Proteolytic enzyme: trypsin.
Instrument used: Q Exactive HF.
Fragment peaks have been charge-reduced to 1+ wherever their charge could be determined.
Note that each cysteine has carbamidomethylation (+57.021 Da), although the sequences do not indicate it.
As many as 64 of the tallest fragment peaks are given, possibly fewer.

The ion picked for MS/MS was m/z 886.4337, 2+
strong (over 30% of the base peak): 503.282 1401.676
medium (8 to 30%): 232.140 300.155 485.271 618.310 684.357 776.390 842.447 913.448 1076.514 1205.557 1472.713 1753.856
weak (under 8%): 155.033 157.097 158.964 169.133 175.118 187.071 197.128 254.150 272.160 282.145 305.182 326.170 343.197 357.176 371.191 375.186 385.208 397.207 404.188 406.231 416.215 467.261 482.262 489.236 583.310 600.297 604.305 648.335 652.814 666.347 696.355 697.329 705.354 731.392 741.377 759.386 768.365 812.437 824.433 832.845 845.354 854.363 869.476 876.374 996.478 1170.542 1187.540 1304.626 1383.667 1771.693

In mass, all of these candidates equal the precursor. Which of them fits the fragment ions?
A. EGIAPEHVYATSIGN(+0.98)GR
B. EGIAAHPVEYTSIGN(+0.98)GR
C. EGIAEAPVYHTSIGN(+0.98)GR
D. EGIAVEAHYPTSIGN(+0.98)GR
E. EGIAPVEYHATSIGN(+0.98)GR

Chosen: E (EGIAPVEYHATSIGN(+0.98)GR). b and y ions matched in the spectrum: 14 for A, 10 for B, 10 for C, 10 for D and 18 for E.

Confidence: near certain
Interpreted peaks: 169.133 [internal PV-CO]; 175.118 [y1]; 187.071 [b2]; 197.128 [internal PV]; 232.140 [y2]; 272.160 [a3]; 282.145 [b3-H2O]; 300.155 [b3]; 326.170 [internal PVE]; 343.197 [a4]; 371.191 [b4]; 397.207 [internal APVE]; 404.188 [y4]; 489.236 [internal PVEY]; 604.305 [y6]; 652.814 [y12^2]; 696.355 [b7]; 697.329 [internal PVEYHA]; 705.354 [y7]; 776.390 [y8]; 913.448 [y9]; 996.478 [b9]; 1076.514 [y10]; 1187.540 [y11-H2O]; 1205.557 [y11]; 1304.626 [y12]; 1383.667 [y13-H2O]; 1401.676 [y13]; 1472.713 [y14]